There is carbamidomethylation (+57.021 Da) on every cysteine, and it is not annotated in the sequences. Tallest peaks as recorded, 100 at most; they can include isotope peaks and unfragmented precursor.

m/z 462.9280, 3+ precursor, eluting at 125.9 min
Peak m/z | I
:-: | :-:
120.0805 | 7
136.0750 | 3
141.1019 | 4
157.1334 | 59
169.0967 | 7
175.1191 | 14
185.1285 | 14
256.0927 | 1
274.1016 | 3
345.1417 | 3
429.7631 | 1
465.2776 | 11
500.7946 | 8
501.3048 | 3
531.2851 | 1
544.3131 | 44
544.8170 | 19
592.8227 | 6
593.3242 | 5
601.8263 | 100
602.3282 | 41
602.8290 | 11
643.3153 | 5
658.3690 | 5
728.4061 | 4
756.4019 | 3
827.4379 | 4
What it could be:
#1 ALDSAALTEAIRR (0.99)
Modified residues: none
Mass error: -0.4 ppm
Cleavages seen: 7 of 12
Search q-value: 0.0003
Observed mass: 1385.762 Da
Fragment annotation: 175.1191 y1; 429.7631 y7 2+; 465.2776 y8 2+; 500.7946 y9 2+; 544.3131 y10 2+; 601.8263 y11 2+; 658.3690 y12 2+; 185.1285 b2; 728.4061 y6-NH3; 592.8227 y11-H2O 2+; 157.1334 a2; 256.0927 int. DSA-H2O; 274.1016 int. DSA; 345.1417 int. DSAA; 544.8170 y10 2+ isotope; 593.3242 y11-H2O 2+ isotope; 602.3282 y11 2+ isotope; 602.8290 y11 2+ 2nd isotope

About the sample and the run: Material from Pseudomonas putida KT2440 was analysed. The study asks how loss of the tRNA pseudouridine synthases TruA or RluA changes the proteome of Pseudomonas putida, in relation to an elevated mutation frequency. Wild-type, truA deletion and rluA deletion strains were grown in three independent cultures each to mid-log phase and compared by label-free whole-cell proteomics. Recorded for this sample: strain: PaW85 (KT2440 isogenic); material: whole cells; genotype: rluA deletion; medium: M9 glucose + casamino acids; time: mid-log phase. Protein cleavage by trypsin. Data acquired on LTQ Orbitrap XL.